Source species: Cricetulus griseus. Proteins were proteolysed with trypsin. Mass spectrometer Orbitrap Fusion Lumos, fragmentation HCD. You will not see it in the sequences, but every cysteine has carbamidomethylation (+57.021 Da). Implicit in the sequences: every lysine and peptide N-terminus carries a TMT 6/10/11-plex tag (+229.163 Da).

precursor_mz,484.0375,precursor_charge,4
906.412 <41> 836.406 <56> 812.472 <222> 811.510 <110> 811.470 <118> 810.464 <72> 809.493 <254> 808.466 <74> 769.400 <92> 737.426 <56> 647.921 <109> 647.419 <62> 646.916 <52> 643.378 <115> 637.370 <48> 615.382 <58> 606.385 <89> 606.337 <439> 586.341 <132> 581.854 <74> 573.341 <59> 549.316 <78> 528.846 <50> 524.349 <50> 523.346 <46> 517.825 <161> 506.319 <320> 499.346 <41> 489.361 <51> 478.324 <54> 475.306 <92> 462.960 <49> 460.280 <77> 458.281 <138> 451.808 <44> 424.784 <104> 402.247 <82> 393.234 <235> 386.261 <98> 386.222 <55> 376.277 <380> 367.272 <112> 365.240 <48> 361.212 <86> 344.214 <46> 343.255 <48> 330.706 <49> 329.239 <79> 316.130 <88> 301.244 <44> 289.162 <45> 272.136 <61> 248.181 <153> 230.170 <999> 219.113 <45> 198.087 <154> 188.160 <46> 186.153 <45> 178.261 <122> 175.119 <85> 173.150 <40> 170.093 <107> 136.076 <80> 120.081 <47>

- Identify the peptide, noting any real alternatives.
  YLHQQWDKK - high, 99%

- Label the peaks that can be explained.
    136.08 imm. Y
  230.17 cleaved tag
  365.24 a1
  367.27 y2^2+
  376.28 y1
  386.22 b4^2+
  393.23 b1
  424.78 y3^2+
  478.32 a2
  506.32 b2
  517.83 y4^2+
  573.34 y5-NH3^2+
  581.85 y5^2+
  615.38 a3
  637.37 y6-NH3^2+
  643.38 b3

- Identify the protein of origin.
  DET1- and DDB1-associated protein 1 (Dda1, A0A9J7JAW8), residues 98 to 106 (shared; other genes: 2).

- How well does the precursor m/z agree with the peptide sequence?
  Calculated m/z: 484.0370; error: +1.0 ppm.